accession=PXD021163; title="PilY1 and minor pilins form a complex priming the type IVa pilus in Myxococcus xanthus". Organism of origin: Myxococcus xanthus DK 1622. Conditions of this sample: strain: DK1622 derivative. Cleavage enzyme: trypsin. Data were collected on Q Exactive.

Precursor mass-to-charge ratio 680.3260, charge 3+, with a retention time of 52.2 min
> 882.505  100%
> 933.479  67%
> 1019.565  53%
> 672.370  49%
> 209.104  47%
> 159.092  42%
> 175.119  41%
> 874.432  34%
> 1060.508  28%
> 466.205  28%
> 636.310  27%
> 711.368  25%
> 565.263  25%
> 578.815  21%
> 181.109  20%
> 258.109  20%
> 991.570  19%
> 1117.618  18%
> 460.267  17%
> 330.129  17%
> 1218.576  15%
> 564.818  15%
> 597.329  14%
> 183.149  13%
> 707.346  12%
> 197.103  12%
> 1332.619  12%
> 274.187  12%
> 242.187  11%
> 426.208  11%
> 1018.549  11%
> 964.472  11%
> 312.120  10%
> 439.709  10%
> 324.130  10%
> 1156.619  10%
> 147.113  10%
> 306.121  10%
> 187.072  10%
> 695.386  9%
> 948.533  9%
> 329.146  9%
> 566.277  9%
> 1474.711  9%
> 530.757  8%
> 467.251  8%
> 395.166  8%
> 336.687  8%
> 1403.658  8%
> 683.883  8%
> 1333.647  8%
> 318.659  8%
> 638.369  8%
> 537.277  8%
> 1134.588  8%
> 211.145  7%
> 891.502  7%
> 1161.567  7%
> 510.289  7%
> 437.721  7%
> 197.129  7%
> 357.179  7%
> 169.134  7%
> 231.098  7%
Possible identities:
#1 HADAAVAANGTWYNHWVR | very high
Chemical formula: C92H127N29O25
Precursor error: +0.2 ppm
Share of listed intensity explained: 46%
Precursor neutral mass: 2037.956 Da
Marked peaks: b2 at 209.104; imm(W) at 159.092; y1 at 175.119; y6 at 874.432; y7 at 1060.508; b5 at 466.205; b7 at 636.310; y5 at 711.368; a2 at 181.109; int. ADA at 258.109; y3 at 460.267; y9 at 1218.576; y4 at 597.329; b8 at 707.346; y10 at 1332.619; y2 at 274.187; b10^2 at 439.709; b3 at 324.130; b3-H2O at 306.121; int. AD at 187.072; int. ADAA at 329.146; y12 at 1474.711; y7^2 at 530.757; b4 at 395.166; y11 at 1403.658; b7^2 at 318.659; y8 at 1161.567; y6^2 at 437.721; int. DAAV at 357.179